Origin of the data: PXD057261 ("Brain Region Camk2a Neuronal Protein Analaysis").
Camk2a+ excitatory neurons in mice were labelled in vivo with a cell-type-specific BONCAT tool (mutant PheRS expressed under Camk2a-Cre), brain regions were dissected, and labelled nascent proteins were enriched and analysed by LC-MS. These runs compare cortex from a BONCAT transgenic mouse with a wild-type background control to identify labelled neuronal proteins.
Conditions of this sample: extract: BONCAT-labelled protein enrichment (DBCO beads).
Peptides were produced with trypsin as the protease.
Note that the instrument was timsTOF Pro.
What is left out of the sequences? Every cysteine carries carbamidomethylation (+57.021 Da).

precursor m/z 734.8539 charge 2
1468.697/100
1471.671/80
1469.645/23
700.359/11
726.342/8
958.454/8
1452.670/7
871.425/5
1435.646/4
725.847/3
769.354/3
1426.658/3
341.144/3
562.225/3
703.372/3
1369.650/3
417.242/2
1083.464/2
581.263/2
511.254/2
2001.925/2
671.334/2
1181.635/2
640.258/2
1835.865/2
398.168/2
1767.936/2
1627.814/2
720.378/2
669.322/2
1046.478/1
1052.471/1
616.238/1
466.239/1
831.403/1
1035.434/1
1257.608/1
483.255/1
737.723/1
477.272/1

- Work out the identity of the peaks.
  341.144 b3, 398.168 b4, 417.242 y3, 483.255 a5, 511.254 b5, 581.263 b6-NH3, 700.359 y6, 725.847 parent-H2O²⁺, 726.342 parent-NH3²⁺, 769.354 b8, 871.425 y8, 958.454 y9, 1035.434 b11-NH3, 1052.471 b11, 1257.608 y12, 1468.697 parent

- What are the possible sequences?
  PNEGLSGNPADLER
ID confidence: high, 99%

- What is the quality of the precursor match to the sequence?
  The deviation from the calculated m/z of 734.8550 is -1.5 ppm.

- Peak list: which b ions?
  b3, b4, b5, b8 and b11.

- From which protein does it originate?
  Plasma membrane calcium-transporting ATPase 1 (Atp2b1, G5E829), residues 67 to 80.